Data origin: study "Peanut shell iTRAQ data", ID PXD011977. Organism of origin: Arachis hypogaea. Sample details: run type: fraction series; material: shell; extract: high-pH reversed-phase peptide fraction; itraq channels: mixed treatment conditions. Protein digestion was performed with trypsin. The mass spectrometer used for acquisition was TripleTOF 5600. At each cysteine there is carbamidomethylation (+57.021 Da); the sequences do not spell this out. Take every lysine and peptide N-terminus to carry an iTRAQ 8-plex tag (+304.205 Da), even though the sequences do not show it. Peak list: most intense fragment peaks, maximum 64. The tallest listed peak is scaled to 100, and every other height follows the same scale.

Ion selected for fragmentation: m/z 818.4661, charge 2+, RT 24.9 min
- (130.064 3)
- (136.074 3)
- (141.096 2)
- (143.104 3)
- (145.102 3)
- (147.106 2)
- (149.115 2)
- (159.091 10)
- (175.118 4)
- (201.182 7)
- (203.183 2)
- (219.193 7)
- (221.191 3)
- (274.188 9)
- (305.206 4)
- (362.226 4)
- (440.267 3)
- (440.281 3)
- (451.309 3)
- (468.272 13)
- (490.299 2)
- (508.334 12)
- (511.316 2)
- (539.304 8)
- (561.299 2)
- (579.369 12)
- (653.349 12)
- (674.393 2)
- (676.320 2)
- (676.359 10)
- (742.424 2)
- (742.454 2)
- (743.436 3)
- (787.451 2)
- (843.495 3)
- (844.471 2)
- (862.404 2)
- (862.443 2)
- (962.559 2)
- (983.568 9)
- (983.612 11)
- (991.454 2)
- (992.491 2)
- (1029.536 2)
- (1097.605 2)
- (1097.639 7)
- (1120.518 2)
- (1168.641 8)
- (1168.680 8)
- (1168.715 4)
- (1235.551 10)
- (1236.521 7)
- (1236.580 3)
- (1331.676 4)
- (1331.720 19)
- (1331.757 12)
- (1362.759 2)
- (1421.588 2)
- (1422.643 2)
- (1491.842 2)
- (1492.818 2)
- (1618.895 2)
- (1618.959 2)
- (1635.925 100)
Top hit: YANPVLLSAEVR (prob. 99%)
Chemical formula: C67[13C]7H122N19[15N]O21 | Calculated mass: 1634.9299 Da | Mass error: -7.5 ppm | Bond coverage: 7 of 11 | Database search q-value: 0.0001 | From protein: Heat shock 70 kDa protein (Ahy_B09g094800, A0A444XCH2) | Taxon: Arachis hypogaea | Residues whose order the peaks leave open: P4-L6, S8-E10
Peak annotations: 1635.925 is precursor, 468.272 is b1, 653.349 is b3, 274.188 is y2, 539.304 is b2, 1168.680 is y11, 1097.639 is y10, 175.118 is y1, 440.281 is a1, 136.074 is immonium Y, 1362.759 is b10, 674.393 is y6, 561.299 is y5, 511.316 is a2, 962.559 is b6